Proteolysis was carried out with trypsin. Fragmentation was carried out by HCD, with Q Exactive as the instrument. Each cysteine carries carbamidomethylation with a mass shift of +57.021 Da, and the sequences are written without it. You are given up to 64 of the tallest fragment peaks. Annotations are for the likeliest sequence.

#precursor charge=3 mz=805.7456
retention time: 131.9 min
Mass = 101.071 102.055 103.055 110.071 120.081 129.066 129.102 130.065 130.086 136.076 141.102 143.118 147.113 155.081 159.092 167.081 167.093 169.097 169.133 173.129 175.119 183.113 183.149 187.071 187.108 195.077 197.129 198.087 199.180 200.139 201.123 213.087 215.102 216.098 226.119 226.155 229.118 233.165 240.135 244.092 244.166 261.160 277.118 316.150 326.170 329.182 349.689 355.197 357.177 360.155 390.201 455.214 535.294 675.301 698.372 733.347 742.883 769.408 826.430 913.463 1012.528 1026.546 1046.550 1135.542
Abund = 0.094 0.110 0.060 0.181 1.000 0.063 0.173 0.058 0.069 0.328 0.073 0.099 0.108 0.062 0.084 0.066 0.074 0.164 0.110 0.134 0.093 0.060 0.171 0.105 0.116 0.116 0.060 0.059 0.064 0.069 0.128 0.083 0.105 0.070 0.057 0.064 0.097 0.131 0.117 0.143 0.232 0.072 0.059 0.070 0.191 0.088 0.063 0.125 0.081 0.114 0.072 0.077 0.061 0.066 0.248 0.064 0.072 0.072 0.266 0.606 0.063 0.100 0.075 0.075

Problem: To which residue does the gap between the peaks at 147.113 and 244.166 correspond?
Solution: Here the gap is 97.053, a match for proline (P) with its residue mass of 97.053.

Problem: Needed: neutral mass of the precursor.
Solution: The value is 2414.215 Da, the product of (m/z − 1.00728) and 3.

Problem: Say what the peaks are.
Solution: 147.11 y1; 244.17 y2; 187.11 y3++; 698.37 y6; 349.69 y6++; 769.41 y7; 826.43 y8; 1012.53 y10; 187.07 b2; 244.09 b3; 357.18 b4; 913.46 b9; 1026.55 b10; 129.10 y1-H2O; 130.09 y1-NH3; 226.16 y2-H2O; 355.20 y3-H2O; 742.88 y14-H2O++; 216.10 a3; 329.18 a4; 129.07 internal GA; 141.10 internal AP-CO; 169.10 internal AP; 173.13 internal TV-CO; 183.11 internal TV-H2O; 201.12 internal TV; 226.12 internal GAP; 229.12 internal DI; 233.17 internal LF-CO; 261.16 internal LF; 277.12 internal FE; 316.15 internal SDI; 326.17 internal PID; 390.20 internal LFE; 455.21 internal PIDE; 101.07 imm Q; 102.06 imm E; 120.08 imm F

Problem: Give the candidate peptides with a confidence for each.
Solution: GEGLQSDIILFETVSGAPIDEPK 0.99

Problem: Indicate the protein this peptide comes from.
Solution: Uncharacterized protein (Bma-dig-1, A0A4E9F4E4), residues 1077 to 1099.

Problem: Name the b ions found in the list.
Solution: b2, b3, b4, b9 and b10.

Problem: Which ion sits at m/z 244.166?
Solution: Peak m/z 244.166 -> y2: the last 2 residues (PK), charge 1+.